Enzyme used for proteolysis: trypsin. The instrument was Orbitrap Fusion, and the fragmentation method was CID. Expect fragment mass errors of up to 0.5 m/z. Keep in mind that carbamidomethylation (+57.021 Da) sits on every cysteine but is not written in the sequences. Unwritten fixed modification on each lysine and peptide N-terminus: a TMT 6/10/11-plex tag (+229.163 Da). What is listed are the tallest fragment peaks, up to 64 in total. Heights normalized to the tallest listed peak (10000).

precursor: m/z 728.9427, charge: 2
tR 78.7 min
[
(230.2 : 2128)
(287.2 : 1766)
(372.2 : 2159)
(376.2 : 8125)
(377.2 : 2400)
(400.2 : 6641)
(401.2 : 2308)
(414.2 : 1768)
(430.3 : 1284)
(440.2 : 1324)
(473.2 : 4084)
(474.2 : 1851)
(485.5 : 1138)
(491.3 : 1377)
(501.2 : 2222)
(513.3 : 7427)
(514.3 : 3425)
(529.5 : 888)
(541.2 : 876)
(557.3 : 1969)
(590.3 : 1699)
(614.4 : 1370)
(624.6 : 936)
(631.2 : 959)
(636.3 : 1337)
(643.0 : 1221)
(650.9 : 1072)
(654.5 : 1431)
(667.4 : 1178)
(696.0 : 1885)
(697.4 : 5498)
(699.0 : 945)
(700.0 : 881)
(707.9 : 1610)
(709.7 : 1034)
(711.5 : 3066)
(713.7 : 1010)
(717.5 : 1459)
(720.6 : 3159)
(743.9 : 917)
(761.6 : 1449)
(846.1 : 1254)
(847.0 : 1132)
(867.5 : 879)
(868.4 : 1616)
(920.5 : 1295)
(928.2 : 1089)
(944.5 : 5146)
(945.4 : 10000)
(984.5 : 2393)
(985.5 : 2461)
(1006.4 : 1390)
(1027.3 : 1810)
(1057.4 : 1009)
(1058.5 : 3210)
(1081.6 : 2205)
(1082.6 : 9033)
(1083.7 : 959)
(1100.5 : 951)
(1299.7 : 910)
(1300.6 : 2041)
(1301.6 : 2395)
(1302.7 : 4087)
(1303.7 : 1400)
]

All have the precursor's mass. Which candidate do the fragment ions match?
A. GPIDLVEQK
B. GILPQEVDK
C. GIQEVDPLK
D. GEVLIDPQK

Pick B, GILPQEVDK.

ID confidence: 0.99
Ion assignments: 287.2 = b1, 372.2 = a2, 376.2 = y1, 377.2 = y1 M+1, 400.2 = b2, 401.2 = b2 M+1, 473.2 = y6 2+ or y2-H2O, 491.3 = y2, 513.3 = b3, 514.3 = b3 M+1, 529.5 = y7 2+, 590.3 = y3, 867.5 = b6, 944.5 = y6, 1081.6 = b8